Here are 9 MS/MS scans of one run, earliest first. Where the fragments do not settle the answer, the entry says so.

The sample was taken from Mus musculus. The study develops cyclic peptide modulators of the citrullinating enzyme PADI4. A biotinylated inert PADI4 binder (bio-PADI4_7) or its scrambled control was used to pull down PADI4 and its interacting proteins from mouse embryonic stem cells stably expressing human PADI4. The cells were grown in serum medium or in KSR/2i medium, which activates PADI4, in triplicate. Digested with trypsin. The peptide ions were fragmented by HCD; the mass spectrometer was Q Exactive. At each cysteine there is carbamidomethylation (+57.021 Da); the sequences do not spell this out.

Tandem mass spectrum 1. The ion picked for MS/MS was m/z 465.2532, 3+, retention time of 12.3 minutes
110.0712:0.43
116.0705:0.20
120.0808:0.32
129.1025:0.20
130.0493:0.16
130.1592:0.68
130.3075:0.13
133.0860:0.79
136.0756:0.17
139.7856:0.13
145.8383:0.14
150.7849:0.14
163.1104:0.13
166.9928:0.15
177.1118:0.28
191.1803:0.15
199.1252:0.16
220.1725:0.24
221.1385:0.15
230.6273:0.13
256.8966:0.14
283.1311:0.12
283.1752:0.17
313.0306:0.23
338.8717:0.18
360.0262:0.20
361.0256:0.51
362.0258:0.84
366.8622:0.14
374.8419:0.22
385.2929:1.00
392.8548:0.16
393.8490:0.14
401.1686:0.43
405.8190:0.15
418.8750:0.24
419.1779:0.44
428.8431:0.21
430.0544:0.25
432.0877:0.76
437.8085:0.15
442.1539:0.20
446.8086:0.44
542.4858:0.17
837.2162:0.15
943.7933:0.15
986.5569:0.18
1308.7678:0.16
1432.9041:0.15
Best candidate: none found

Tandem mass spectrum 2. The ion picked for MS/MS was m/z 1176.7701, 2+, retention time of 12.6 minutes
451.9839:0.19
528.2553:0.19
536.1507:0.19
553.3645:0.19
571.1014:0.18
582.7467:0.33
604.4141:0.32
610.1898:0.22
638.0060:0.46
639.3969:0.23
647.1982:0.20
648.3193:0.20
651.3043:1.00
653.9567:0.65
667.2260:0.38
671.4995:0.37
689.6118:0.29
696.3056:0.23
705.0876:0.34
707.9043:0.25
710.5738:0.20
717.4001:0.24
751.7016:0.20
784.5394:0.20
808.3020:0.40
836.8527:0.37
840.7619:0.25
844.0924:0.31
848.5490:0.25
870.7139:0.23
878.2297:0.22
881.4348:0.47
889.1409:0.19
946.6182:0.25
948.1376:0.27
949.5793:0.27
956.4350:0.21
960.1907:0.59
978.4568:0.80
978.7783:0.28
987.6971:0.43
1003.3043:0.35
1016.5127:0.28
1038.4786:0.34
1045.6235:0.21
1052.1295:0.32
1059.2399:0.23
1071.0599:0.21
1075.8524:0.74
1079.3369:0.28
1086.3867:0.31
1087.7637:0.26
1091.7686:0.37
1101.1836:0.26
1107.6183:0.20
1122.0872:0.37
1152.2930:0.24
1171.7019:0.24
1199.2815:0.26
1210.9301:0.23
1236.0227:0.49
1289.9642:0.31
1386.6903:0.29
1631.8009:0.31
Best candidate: unassigned

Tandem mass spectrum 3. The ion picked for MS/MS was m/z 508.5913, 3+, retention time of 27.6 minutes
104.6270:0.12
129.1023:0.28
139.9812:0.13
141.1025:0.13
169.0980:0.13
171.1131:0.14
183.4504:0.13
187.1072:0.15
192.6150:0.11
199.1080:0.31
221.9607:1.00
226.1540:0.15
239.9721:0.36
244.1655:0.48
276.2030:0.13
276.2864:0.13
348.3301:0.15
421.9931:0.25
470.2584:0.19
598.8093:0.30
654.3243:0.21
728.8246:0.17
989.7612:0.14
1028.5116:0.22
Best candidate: TPEPAAETKEPEPK (very likely)
Bonds covered: 6 of 13
Annotated peaks: y1-H2O 129.1023, a2 171.1131, y3²⁺ 187.1072, b2 199.1080, y2-H2O 226.1540, y2 244.1655, y4 470.2584, y11²⁺ 598.8093, y12-H2O²⁺ 654.3243, y9 1028.5116

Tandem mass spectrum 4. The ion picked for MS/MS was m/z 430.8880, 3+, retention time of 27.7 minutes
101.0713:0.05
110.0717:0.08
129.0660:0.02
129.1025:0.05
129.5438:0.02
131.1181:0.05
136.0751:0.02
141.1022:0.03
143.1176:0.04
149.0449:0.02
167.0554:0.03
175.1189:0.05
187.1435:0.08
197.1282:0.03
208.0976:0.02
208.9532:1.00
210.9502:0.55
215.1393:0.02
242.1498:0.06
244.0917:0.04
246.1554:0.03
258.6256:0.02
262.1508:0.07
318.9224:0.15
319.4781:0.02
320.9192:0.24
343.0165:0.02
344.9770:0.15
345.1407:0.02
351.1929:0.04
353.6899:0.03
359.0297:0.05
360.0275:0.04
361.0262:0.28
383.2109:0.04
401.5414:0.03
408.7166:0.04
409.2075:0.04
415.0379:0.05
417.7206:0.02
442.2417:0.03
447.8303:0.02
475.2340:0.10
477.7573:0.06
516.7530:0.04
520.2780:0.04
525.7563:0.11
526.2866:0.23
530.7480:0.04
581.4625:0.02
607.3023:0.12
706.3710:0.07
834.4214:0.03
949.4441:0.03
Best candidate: QLEVDVSCGKR (very likely)
Bonds covered: 4 of 10
Annotated peaks: a1 101.0713, y1 175.1189, b2 242.1498, y6²⁺ 353.6899, y9-NH3²⁺ 516.7530, y5 607.3023, y6 706.3710

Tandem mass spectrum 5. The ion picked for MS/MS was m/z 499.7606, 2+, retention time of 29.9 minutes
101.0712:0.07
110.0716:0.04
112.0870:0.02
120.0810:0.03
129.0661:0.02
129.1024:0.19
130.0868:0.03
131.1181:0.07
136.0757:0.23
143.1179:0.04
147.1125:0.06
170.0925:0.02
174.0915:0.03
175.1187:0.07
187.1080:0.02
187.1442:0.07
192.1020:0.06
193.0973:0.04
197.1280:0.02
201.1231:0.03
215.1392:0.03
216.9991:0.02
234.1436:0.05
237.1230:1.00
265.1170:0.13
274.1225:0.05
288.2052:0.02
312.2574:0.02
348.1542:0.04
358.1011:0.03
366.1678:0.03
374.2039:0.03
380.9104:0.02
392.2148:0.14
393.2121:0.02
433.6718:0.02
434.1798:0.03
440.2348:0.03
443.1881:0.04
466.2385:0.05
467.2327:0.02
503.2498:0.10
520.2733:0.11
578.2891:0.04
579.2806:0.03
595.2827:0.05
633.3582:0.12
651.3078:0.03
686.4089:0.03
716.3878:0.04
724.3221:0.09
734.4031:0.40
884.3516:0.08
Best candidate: TYTIQGTSK (near certain)
Bonds covered: 6 of 8
Annotated peaks: imm Q 101.0712, y1-H2O 129.1024, y1-NH3 130.0868, imm Y 136.0757, y1 147.1125, TI-CO internal 187.1442, TI-H2O internal 197.1280, TI internal 215.1392, y2 234.1436, a2 237.1230, b2 265.1170, b3-H2O 348.1542, b3 366.1678, y4-H2O 374.2039, y4 392.2148, y8-H2O²⁺ 440.2348, y5-NH3 503.2498, y5 520.2733, y6 633.3582, y7-H2O 716.3878, y7 734.4031

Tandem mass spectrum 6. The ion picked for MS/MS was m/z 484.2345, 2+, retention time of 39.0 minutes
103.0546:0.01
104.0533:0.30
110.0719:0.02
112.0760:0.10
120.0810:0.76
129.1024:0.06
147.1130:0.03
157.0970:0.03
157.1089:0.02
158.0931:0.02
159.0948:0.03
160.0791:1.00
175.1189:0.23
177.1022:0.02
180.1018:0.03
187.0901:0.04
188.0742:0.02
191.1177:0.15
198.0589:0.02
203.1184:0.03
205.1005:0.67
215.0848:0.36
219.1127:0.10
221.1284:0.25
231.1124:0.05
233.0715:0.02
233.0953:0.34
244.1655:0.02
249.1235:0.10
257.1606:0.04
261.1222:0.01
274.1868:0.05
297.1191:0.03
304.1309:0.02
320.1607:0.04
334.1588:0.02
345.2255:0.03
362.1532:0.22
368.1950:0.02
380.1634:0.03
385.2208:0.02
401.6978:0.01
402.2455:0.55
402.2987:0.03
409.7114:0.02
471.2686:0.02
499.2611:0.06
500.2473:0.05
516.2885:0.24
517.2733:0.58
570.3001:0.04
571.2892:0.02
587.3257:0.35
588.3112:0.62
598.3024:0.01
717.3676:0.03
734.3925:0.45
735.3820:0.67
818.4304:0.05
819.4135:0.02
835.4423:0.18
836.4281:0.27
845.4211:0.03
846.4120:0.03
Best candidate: MTCRLMR (likely)
Annotated peaks: imm M 104.0533, y1-H2O 157.1089, y1-NH3 158.0931, y1 175.1189, a2 205.1005, b2-H2O 215.0848, b2 233.0953, y5²⁺ 368.1950, y6-H2O²⁺ 409.7114, y5 735.3820, y6-H2O 818.4304, y6-NH3 819.4135, y6 836.4281

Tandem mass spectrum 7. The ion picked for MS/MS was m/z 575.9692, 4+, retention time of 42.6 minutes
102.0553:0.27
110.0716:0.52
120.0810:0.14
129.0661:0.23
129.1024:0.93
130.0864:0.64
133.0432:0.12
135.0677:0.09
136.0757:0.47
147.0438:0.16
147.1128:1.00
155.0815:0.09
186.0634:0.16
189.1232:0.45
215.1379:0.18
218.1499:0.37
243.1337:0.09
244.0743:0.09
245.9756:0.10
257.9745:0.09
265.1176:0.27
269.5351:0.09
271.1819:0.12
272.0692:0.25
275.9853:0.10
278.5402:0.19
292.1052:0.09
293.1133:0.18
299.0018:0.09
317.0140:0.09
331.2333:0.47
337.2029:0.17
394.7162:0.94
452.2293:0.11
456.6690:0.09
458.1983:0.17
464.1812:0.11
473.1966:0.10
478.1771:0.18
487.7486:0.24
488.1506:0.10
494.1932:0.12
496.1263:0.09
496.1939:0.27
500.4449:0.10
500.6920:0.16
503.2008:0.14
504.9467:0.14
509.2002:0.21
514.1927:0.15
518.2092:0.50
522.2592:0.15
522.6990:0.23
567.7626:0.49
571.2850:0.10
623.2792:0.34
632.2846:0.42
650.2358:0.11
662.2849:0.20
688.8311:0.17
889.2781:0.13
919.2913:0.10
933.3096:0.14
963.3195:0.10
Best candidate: not identified

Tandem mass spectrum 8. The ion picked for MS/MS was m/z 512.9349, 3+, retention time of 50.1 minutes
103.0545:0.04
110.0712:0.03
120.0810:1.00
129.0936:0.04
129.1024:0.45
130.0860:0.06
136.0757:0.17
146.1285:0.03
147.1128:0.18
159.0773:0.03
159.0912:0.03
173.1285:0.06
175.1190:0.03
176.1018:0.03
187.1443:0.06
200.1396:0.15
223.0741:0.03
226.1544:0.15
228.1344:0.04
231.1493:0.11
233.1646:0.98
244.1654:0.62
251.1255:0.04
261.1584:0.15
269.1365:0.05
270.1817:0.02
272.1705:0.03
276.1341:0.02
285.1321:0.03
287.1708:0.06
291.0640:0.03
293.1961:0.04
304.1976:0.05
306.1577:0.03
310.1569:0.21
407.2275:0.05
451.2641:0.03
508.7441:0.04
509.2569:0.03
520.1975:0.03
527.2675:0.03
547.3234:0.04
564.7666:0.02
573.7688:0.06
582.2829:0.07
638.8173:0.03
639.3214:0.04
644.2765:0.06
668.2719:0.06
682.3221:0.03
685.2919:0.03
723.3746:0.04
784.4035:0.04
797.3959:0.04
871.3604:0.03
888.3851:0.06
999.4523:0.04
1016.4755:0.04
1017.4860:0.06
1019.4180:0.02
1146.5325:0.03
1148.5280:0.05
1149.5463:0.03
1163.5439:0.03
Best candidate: not identified

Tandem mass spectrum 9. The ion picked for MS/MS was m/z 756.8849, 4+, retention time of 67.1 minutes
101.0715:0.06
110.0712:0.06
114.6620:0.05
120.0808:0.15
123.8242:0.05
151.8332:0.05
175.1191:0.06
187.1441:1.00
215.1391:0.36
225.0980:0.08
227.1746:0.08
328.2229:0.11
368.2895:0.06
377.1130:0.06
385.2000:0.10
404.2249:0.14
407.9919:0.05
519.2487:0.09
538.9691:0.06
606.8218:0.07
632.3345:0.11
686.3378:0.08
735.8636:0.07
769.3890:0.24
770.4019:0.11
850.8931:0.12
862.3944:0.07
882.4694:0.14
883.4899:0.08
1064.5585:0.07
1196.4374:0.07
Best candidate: TLLIVSHDQGFLDDVCTDIIHLDTQR (very likely)
Bonds covered: 12 of 25
Annotated peaks: imm Q 101.0715, imm H 110.0712, imm F 120.0808, y1 175.1191, a2 187.1441, b2 215.1391, SH internal 225.0980, LL internal 227.1746, b3 328.2229, CTD internal 377.1130, y6²⁺ 385.2000, y3 404.2249, y4 519.2487, y5 632.3345, y11²⁺ 686.3378, y12²⁺ 735.8636, y6 769.3890, y14²⁺ 850.8931, y7 882.4694, b10 1064.5585